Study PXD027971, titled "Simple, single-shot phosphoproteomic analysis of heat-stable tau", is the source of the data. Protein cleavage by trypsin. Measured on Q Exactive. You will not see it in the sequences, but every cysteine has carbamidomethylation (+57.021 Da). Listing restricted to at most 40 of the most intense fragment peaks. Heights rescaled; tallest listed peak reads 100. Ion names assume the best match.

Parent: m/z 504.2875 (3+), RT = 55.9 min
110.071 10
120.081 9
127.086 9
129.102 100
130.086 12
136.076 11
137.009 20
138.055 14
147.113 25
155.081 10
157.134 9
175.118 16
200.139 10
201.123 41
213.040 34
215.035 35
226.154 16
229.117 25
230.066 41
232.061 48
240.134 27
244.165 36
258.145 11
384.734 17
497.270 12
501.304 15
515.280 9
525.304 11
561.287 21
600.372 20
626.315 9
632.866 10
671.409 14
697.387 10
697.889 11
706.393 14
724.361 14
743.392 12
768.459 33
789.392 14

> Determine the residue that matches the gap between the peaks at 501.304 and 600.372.
The spacing comes out at 99.068. That corresponds to valine (V), residue mass 99.068.

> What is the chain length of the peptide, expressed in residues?
Peptide length = 13 residues.

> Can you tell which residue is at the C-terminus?
It is lysine (K).

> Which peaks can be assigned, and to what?
147.113 → y1 +K
244.165 → y2 +P
501.304 → y4 +EK
600.372 → y5 +V
671.409 → y6 +A
768.459 → y7 +P
384.734 → y7²⁺
706.393 → y12²⁺
229.117 → b2 +VE
743.392 → b6
129.102 → y1-H2O
130.086 → y1-NH3
226.154 → y2-H2O
632.866 → y11-H2O²⁺
697.387 → y12-H2O²⁺
497.270 → b9-NH3²⁺
201.123 → a2
240.134 → int EK-H2O
258.145 → int EK
515.280 → int EEKK
525.304 → int PAVEK
697.889 → y12-H2O²⁺ 13C

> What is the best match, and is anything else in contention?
{"VEEKKEPAVEKPK": "99%"}

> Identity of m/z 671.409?
At m/z 671.409 the ion is y6, which denotes the last 6 residues (AVEKPK), charge 1+.